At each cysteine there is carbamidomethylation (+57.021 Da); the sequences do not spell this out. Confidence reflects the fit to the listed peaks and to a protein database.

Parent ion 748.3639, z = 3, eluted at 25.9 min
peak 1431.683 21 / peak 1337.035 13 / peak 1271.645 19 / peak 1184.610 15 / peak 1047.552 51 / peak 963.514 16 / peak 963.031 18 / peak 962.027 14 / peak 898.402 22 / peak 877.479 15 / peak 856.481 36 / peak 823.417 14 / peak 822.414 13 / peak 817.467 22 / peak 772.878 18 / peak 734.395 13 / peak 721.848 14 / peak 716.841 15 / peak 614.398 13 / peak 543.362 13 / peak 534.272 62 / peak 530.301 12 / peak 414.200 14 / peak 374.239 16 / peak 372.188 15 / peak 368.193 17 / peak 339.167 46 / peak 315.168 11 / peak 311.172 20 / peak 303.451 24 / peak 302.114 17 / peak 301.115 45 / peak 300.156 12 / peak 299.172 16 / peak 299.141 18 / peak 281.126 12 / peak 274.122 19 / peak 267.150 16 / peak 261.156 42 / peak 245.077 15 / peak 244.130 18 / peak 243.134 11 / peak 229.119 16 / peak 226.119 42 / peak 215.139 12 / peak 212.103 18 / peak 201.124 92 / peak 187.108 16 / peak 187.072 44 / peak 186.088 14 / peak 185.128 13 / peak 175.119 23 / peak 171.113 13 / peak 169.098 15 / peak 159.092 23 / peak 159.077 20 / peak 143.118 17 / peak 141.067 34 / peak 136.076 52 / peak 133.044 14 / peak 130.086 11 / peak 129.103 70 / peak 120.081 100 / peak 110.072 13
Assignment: ADLGQDVICSHTEGLICLNK
Estimated confidence: 0.99
Modifications: only the fixed ones
Elemental formula: C93H155N27O33S2
Theoretical neutral mass: 2242.0722 Da
Cleavages seen: 12 of 19
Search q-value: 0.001
Protein match: Mucin-5AC (MUC5AC, P98088)
Taxon: Homo sapiens
Observed mass: 2242.070 Da
Order not shown by the fragments: A1-D2, G4-D6, T12-E13, G14-I16, N19-K20
Fragment assignments:
- y2, 261.156
- y3, 374.239
- y4, 534.272
- y7, 817.467
- y9, 1047.552
- y10, 1184.610
- y11, 1271.645
- y12, 1431.683
- y13(2+), 772.878
- y14(2+), 822.414
- b2, 187.072
- b3, 300.156
- y1-18, 129.103
- y1-17, 130.086
- y2-17, 244.130
- b4-18, 339.167
- a2, 159.077
- internal LGQ, 299.172
- internal GQD, 301.115
- internal DLGQ, 414.200
- immonium H, 110.072
- immonium C(cam), 133.044

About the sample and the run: The biological source of the sample is Homo sapiens. The sample: material: sputum. The protease used was trypsin. Mass spectrometer: Q Exactive HF.